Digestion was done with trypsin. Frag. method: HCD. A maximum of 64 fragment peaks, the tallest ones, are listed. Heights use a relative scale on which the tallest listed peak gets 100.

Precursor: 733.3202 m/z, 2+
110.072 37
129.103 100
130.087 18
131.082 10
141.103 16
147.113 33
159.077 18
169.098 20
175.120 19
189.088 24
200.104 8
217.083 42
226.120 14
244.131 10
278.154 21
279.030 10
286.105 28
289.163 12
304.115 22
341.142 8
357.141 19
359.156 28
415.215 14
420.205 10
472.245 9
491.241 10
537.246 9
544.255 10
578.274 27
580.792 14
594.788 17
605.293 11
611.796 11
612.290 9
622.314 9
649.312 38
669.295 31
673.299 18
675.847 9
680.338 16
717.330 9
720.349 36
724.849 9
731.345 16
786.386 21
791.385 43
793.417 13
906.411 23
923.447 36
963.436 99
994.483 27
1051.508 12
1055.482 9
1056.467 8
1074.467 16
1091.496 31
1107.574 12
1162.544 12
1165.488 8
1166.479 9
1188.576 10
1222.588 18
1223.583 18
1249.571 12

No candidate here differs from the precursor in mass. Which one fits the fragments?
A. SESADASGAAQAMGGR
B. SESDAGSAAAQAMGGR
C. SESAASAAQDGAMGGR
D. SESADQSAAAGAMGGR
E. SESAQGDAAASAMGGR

SESAQGDAAASAMGGR, choice E. In terms of matched b and y ions, the counts are 9 for A, 8 for B, 9 for C, 9 for D and 14 for E.

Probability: 0.99
Ion assignments:
m/z 175.12: y1
m/z 289.16: y3
m/z 420.21: y4
m/z 491.24: y5
m/z 578.27: y6
m/z 649.31: y7
m/z 720.35: y8
m/z 791.39: y9
m/z 906.41: y10
m/z 963.44: y11
m/z 1091.50: y12
m/z 1249.57: y14
m/z 217.08: b2
m/z 304.12: b3
m/z 1074.47: y12-NH3
m/z 537.25: y12-H2O++
m/z 286.11: b3-H2O
m/z 357.14: b4-H2O
m/z 189.09: a2
m/z 131.08: int. SA-CO
m/z 159.08: int. SA
m/z 200.10: int. AQ